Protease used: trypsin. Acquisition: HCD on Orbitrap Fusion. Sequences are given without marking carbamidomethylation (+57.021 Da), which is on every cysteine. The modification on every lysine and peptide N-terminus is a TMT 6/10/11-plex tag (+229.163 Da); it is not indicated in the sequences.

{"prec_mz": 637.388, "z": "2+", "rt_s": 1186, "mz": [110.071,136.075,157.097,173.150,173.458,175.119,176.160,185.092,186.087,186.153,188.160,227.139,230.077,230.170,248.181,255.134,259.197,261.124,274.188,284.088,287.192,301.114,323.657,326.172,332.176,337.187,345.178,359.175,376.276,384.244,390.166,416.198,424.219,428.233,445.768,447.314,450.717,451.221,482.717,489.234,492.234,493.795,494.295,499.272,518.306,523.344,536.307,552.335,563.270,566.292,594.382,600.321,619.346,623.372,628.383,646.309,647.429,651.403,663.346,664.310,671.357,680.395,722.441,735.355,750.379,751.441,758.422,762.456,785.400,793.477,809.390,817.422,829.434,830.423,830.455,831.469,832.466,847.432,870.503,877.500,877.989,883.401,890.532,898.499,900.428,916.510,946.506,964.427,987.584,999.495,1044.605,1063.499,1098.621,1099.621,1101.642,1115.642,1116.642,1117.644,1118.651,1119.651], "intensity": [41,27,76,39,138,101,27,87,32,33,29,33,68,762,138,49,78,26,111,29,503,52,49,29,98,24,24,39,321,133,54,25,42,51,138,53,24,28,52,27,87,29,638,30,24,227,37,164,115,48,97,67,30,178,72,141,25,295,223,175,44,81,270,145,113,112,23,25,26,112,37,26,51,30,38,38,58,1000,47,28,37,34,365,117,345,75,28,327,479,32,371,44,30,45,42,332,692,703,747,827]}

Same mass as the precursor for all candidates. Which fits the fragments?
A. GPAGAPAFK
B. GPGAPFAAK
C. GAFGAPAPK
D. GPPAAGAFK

It is D, GPPAAGAFK. Per candidate, the matched b and y ions number 13 for A, 10 for B, 5 for C and 16 for D.

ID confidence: high, 99%
What each peak is: 230.17 [whole tag], 494.30 [y8++], 287.19 [b1], 987.58 [y8], 890.53 [y7], 376.28 [y1], 651.40 [y4], 722.44 [y5], 523.34 [y2], 623.37 [b5], 552.34 [b4], 445.77 [y7++], 384.24 [b2], 898.50 [b8], 793.48 [y6], 594.38 [y3], 680.40 [b6], 259.20 [a1], 628.38 [parent-H2O++], 870.50 [a8], 337.19 [PPAA internal]